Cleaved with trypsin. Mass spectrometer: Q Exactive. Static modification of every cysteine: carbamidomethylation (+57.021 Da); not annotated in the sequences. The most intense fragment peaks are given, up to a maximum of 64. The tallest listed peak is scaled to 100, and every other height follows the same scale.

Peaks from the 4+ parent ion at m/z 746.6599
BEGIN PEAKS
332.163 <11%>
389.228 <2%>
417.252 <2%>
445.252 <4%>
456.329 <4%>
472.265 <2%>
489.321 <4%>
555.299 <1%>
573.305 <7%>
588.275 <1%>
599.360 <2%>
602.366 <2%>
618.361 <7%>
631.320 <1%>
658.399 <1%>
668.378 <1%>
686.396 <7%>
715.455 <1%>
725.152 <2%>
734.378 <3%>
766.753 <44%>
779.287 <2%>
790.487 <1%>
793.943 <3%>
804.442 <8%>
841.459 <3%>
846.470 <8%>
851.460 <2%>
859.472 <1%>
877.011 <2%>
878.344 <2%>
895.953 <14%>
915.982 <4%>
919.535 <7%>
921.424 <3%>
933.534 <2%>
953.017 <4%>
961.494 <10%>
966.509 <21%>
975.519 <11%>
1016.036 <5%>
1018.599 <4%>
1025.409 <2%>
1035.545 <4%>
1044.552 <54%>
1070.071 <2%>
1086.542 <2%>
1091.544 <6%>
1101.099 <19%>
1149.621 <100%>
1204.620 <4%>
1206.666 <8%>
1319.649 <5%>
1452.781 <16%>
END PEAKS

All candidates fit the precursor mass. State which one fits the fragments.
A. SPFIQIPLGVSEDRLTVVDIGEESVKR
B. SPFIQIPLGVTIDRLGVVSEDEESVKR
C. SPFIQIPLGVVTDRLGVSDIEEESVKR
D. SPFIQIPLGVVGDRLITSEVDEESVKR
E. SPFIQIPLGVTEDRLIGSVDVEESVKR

Candidate E.

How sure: very strong
Labelled peaks: b3 at 332.16, a4 at 417.25, b4 at 445.25, y4 at 489.32, b5-H2O at 555.30, b5 at 573.31, internal PFIQI at 599.36, y5 at 618.36, a6 at 658.40, b6-H2O at 668.38, b6 at 686.40, y21+++ at 766.75, y14++ at 793.94, y22+++ at 804.44, y7 at 846.47, y15++ at 851.46, y16++ at 915.98, y8 at 961.49, y17++ at 966.51, y18++ at 1016.04, y19-H2O++ at 1035.55, y19++ at 1044.55, y20++ at 1101.10, y21++ at 1149.62, y11 at 1204.62